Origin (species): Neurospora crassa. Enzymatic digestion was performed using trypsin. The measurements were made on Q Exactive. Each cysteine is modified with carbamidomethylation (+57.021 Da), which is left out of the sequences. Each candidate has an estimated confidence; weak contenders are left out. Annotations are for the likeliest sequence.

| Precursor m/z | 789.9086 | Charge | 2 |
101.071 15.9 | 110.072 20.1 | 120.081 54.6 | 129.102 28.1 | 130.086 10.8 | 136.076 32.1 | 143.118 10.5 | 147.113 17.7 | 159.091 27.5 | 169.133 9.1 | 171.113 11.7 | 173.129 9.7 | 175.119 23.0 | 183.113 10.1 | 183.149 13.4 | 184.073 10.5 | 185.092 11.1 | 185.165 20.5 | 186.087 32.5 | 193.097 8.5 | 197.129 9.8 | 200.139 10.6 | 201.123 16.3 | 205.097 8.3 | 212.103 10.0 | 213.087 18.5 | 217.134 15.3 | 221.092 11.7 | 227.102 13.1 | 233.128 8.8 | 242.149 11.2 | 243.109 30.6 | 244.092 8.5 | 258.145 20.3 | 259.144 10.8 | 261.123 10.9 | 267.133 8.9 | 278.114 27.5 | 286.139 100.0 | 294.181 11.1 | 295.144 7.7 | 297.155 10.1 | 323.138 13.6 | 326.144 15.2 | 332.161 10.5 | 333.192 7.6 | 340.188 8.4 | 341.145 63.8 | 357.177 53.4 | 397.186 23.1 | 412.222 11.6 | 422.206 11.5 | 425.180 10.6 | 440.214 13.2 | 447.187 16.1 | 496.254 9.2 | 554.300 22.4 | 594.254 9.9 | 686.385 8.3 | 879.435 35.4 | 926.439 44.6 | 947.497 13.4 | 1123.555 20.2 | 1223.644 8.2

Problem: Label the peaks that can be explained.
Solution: immonium F 120.081, y(1)-H2O 129.102, y(1)-NH3 130.086, immonium Y 136.076, y(1) 147.113, int(GLA) 242.149, a(3) 258.145, b(3) 286.139, y(2) 294.181, int(PNN) 326.144, b(4) 357.177, y(4) 554.300, y(7) 879.435, y(9) 1123.555

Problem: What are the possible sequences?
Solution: DGLAVPFPNNPYFK - probable

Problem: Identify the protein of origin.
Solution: Small ribosomal subunit protein mS45 (mrps35, Q7SHB2), residues 102 to 115.

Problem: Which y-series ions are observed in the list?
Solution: y1, y2, y4, y7 and y9.

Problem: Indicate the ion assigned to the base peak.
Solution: m/z 286.139 is identified as b(3), representing the first 3 residues (DGL), charge 1+.